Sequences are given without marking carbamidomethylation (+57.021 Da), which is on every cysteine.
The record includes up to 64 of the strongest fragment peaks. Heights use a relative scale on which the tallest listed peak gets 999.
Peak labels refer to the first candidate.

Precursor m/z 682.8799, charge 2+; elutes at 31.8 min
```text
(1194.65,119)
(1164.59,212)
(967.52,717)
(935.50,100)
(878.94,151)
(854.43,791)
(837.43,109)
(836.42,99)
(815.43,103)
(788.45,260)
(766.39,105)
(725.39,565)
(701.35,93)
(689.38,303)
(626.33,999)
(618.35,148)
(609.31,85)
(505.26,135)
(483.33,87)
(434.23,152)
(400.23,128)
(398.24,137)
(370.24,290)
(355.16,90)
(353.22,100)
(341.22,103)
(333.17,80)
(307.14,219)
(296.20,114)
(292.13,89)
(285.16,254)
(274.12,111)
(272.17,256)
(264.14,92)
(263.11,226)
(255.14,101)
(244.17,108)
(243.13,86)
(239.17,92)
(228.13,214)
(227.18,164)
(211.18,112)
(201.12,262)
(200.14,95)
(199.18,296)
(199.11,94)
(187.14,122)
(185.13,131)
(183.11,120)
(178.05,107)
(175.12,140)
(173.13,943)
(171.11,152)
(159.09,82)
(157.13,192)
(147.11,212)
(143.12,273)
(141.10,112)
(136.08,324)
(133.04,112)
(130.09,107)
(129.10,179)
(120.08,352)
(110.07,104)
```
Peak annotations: y1 175.12, y2 272.17, y3 400.23, y5 626.33, y6 725.39, y7 854.43, y8 967.52, y11 1194.65, b2 171.11, b3 228.13, b4 285.16, b5 398.24, y2-NH3 255.14, y7-H2O 836.42, a2 143.12, a3 200.14, a5 370.24, int(LGGL) 341.22, int(PEQ) 355.16
Candidates:
* GLGGLLEVPEQPR, 0.99
Molecular formula: C60H101N17O19
Calculated mass: 1363.7460 Da
Explained intensity: 42%
Bond coverage: 10 of 12
Precursor neutral mass: 1363.745 Da
Probable second peptide in the scan: TVDNFVALATGEK, 2+, precursor 682.86. Ions: y1 147.11, b2 201.12, y3 333.17, y4 434.23, y5 505.26, y6 618.35, y7 689.38, y8 788.45, y11 1164.59

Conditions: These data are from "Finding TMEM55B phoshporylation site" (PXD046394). Origin (species): Homo sapiens. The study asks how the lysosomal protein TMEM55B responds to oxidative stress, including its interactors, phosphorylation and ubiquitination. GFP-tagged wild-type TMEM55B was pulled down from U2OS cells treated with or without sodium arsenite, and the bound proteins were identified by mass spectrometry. The sample: strain: U2OS; material: cells; genotype: TMEM55B wild type-GFP expression (adenovirus); extract: GFP pull-down, gel band, chymotrypsin digest. Instrument used: Orbitrap Fusion Lumos. Fragmentation used: HCD.